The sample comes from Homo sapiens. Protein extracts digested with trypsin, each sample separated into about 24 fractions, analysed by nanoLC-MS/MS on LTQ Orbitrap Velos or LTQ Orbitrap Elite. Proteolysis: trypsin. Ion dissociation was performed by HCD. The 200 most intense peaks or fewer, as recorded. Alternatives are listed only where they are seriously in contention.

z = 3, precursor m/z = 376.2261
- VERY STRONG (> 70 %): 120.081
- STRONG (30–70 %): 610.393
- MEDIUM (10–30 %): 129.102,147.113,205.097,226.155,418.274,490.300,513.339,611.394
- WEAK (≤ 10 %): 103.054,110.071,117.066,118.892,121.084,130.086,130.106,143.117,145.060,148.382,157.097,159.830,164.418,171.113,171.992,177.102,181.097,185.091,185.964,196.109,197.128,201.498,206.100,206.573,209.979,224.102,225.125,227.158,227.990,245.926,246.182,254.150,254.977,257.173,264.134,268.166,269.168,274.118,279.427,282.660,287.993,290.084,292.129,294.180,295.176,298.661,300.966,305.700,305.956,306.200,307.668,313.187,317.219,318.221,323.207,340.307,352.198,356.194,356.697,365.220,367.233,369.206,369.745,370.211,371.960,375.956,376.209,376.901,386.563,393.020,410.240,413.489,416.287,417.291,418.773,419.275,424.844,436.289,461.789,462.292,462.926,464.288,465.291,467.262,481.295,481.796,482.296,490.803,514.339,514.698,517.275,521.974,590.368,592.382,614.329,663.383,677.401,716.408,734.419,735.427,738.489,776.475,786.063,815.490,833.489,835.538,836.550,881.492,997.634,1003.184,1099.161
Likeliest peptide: FGSPKPPVAVK
Estimated probability: 99%
Formula: C54H87N13O13 | Cleavages seen: 10 of 10 | From protein: FYN-binding protein 1 (FYB1, O15117) | Position in protein: 57-67 | Measured neutral mass: 1125.656 Da | Residues whose order the peaks leave open: none
Peaks accounted for: 117.066 (int GS-CO) | 120.081 (imm. F) | 121.084 (imm. F iso1) | 129.102 (y1-H2O) | 130.086 (y1-NH3) | 130.106 (y1-H2O iso1) | 143.117 (int VA-CO) | 145.060 (int GS) | 147.113 (y1) | 157.097 (int SP-CO) | 171.113 (int VA) | 177.102 (a2) | 185.091 (int SP) | 197.128 (int PV) | 205.097 (b2) | 206.100 (b2 iso1) | 226.155 (int PK) | 227.158 (int PK iso1) | 246.182 (y2) | 257.173 (y5^2) | 264.134 (a3) | 268.166 (int PVA) | 269.168 (int PVA iso1) | 274.118 (b3-H2O) | 292.129 (b3) | 294.180 (int PPV) | 295.176 (int SPK-H2O) | 298.661 (b6-H2O^2) | 305.700 (y6^2) | 306.200 (y6^2 iso1) | 307.668 (b6^2) | 313.187 (int SPK) | 317.219 (y3) | 318.221 (y3 iso1) | 323.207 (int PKP) | 356.194 (b7^2) | 356.697 (b7^2 iso1) | 365.220 (int PPVA) | 367.233 (int PVAV) | 369.745 (y7^2) | 370.211 (int GSPK) | 410.240 (int SPKP) | 416.287 (y4) | 417.291 (y4 iso1) | 418.274 (y8^2) | 418.773 (y8^2 iso1) | 419.275 (y8^2 iso2) | 461.789 (y9^2) | 462.292 (y9^2 iso1) | 464.288 (int PPVAV) | 465.291 (int PPVAV iso1) | 481.295 (y10-H2O^2) | 481.796 (y10-H2O^2 iso1) | 482.296 (y10-H2O^2 iso2) | 490.300 (y10^2) | 490.803 (y10^2 iso1) | 513.339 (y5) | 514.339 (y5 iso1) | 517.275 (b5) | 590.368 (int PKPPVA) | 610.393 (y6) | 611.394 (y6 iso1) | 614.329 (b6) | 738.489 (y7) | 835.538 (y8) | 881.492 (b9)